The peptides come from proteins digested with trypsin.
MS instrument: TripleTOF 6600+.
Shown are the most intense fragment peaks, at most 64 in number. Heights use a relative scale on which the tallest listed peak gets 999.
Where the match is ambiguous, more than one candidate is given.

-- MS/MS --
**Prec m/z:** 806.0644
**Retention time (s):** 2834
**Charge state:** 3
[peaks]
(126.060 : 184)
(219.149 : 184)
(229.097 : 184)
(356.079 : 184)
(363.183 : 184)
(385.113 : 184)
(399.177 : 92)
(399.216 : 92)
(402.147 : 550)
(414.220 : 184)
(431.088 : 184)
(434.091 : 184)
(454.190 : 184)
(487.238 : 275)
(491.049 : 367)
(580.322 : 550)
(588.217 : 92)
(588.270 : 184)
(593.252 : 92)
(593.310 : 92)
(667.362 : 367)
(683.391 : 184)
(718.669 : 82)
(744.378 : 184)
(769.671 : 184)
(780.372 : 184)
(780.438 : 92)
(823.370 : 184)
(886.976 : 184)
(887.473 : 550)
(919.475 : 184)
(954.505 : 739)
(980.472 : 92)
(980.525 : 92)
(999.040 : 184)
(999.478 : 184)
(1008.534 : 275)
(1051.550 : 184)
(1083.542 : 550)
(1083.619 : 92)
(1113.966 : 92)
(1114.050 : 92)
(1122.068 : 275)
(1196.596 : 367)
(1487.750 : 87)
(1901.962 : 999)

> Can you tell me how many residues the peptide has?
21 amino acid residues.

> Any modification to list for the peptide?
Yep: acetylation on the N-terminus.

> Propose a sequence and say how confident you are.
* [Acetyl]-MNNLETIAQYLESSLSPQHAK, 99%

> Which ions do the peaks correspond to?
580.322 is y5; 667.362 is y6; 780.438 is y7; 954.505 is y9; 1083.542 is y10; 1487.750 is y13; 744.378 is y13++; 886.976 is y16++; 1901.962 is y17; 1122.068 is y20++; 402.147 is b3; 999.040 is y18-H2O++; 385.113 is b3-NH3